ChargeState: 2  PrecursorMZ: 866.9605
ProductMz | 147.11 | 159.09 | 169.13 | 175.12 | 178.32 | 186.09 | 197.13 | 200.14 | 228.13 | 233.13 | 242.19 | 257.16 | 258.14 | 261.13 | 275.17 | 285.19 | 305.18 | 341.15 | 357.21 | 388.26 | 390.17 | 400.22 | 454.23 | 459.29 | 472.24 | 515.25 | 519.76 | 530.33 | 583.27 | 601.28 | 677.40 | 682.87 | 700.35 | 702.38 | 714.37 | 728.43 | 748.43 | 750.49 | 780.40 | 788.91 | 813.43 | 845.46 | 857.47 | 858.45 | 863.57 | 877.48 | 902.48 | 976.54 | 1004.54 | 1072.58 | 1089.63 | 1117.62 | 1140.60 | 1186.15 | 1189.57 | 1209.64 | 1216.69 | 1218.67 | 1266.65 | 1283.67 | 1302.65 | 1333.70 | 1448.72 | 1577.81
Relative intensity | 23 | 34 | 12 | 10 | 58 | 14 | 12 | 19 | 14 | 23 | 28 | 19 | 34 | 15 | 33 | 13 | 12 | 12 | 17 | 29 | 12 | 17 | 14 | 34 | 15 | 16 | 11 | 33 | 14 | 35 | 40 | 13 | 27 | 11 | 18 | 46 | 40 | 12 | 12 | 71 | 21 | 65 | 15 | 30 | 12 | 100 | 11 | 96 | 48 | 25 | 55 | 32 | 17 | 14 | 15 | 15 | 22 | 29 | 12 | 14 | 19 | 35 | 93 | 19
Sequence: (+43.01)-LKDDELVEAFAALQK
Conf.: more likely than not
Next best: LK(+43.01)DDELVEAFAALQK (less likely)
Too few site-determining ions to place the modification firmly.
Interpreted peaks, taking the likeliest candidate:
ion	m/z
y8	877.48
y9	976.54
y13	1448.72
y14++	788.91
y10	1089.63
y7	748.43
y6	677.40
y12	1333.70
y4	459.29
y2-NH3	258.14
y2	275.17
y5	530.33
p-NH3++	858.45
y3	388.26
y11	1218.67
y1	147.11
y2-H2O	257.16
b3	400.22
b4	515.25
b2	285.19
y14-NH3++	780.40
b9-H2O++	519.76

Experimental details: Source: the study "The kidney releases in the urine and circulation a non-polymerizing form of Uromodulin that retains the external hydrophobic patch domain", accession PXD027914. Sample conditions: organism: Homo sapiens; method: Orbitrap Fusion Lumos, trypsin digest, EThcD. Proteolytic enzyme: trypsin. Precursor fragmentation: HCD.